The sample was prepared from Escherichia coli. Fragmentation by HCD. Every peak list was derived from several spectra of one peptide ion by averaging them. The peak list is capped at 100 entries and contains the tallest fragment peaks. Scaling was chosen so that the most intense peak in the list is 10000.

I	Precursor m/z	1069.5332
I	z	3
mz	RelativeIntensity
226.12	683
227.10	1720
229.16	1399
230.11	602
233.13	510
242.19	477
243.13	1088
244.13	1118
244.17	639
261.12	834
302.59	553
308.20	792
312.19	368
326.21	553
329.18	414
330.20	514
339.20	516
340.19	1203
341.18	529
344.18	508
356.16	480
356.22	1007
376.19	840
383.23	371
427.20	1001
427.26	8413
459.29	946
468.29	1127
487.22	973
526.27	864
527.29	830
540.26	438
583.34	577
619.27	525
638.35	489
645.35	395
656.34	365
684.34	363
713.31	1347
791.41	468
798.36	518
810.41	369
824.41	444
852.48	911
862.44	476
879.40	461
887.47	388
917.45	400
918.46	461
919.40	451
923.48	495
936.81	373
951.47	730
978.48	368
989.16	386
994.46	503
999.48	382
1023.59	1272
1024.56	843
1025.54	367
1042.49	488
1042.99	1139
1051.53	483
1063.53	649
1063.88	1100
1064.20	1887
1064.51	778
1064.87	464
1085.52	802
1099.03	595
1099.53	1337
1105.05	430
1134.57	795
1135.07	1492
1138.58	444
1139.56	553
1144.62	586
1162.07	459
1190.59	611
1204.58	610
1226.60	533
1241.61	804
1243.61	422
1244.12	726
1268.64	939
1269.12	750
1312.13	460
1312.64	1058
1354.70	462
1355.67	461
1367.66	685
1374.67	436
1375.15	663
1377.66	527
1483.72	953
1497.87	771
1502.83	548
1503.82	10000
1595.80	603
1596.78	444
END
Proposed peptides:
- EILVEHYDNIEQKIDDIDHEIADLQAK | likely
- EILVEHYDNIEQKIDN[Deamidated]IDHEIADLQAK | long shot
Fragment ions (best match): y4 = 459.29 | y6 = 645.35 | y8 = 887.47 | y9 = 1024.56 | y10 = 1139.56 | y12 = 1367.66 | y12^2 = 684.34 | y14 = 1595.80 | y15^2 = 862.44 | y20^2 = 1162.07 | y21^2 = 1243.61 | y22^2 = 1312.13 | b2 = 243.13 | b3 = 356.22 | b8 = 999.48 | b10 = 1226.60 | b11 = 1355.67 | b12 = 1483.72 | b23^2 = 1374.67 | y3-NH3 = 329.18 | y16-H2O^2 = 917.45 | p-H2O^3 = 1063.53 | p-NH3^3 = 1063.88 | y9 iso1 = 1025.54 | y21^2 iso1 = 1244.12 | y22^2 iso1 = 1312.64 | b23^2 iso1 = 1375.15